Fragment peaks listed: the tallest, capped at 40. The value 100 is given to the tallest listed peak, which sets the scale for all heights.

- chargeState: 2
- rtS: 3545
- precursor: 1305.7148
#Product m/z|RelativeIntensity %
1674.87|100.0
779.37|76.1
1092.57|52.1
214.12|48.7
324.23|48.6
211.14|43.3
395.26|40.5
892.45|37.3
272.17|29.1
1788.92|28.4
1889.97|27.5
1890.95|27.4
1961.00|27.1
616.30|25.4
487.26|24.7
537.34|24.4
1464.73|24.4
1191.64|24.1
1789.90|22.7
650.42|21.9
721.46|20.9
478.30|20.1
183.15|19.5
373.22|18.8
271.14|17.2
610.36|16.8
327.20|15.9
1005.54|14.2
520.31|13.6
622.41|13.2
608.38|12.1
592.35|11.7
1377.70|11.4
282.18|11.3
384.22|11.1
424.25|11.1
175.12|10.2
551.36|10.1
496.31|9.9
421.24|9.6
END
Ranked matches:
  VNLPLLATNPLSE[Carbamidomethyl]VSLIYENTPR: 90%
Modifications: carbamidomethylation on E13
Formula: C117H192N30O37
Cleavages seen: 20 of 22
Residues the ladder does not order: V1-N2, P10-L11
Ion assignments:
175.12 → y_1
183.15 → int LP-CO
211.14 → int LP
214.12 → b_2
272.17 → y_2
324.23 → int LPL
327.20 → b_3
373.22 → y_3
395.26 → int PLLA
424.25 → b_4
487.26 → y_4
496.31 → int PLLAT
520.31 → b_5-NH3
537.34 → b_5
610.36 → int PLLATN
616.30 → y_5
650.42 → b_6
721.46 → b_7
779.37 → y_6
892.45 → y_7
1005.54 → y_8
1092.57 → y_9
1191.64 → y_10
1377.70 → y_11
1464.73 → y_12
1674.87 → y_14
1788.92 → y_15
1889.97 → y_16
1961.00 → y_17

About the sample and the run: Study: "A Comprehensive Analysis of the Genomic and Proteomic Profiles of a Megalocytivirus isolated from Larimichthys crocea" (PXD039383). The sample material stems from Megalocytivirus sp. Recorded for this sample: strain: FD201807; material: purified virions; genome: OQ475017. Protease: trypsin. These are HCD spectra acquired on Q Exactive HF.